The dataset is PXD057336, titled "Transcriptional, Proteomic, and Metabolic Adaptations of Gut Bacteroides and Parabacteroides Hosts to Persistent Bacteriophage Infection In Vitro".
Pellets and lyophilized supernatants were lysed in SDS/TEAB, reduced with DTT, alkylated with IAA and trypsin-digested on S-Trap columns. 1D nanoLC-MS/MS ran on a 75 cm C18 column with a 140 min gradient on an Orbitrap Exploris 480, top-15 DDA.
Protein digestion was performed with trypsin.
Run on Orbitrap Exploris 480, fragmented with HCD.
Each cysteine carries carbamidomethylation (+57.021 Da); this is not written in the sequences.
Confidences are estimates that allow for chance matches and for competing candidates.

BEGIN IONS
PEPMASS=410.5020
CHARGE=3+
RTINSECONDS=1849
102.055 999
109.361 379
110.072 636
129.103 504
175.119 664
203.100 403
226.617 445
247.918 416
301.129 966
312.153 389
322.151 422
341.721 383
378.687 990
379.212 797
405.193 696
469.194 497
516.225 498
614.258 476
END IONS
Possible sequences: {"YHTETEM(ox)M(ox)R": 0.99}
Elemental formula: C49H76N14O19S2
Calculated monoisotopic mass: 1228.4853 Da
Precursor error: -0.9 ppm
Bond coverage: 4 of 8
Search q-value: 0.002
Neutral mass: 1228.484 Da
Order taken from the database: Y1-H2, T3-E6
Peak assignments: E immonium = 102.06 | H immonium = 110.07 | y1 = 175.12 | b2 = 301.13 | y2 = 322.15 | y3-CH4SO = 405.19 | y3 = 469.19 | b5-H2O = 614.26